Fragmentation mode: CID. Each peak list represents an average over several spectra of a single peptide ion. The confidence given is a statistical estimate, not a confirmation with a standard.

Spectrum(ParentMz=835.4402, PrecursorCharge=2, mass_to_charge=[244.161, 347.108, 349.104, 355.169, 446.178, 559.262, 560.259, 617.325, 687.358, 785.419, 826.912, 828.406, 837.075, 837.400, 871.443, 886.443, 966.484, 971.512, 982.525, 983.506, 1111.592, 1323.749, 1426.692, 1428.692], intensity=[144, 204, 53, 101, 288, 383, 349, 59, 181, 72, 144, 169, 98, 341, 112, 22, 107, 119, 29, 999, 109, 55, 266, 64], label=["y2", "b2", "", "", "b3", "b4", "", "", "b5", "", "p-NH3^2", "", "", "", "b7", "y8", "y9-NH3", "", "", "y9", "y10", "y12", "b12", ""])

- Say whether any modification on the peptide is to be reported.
  The answer is yes: carbamidomethylation on C2.

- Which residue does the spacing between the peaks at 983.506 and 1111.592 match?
  The separation is 128.086, consistent with lysine (K) at residue mass 128.095.

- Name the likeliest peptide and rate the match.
  WC(cam)VLKPSVNLNDPK
Confidence: 99%

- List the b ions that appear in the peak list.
  b2, b3, b4, b5, b7 and b12.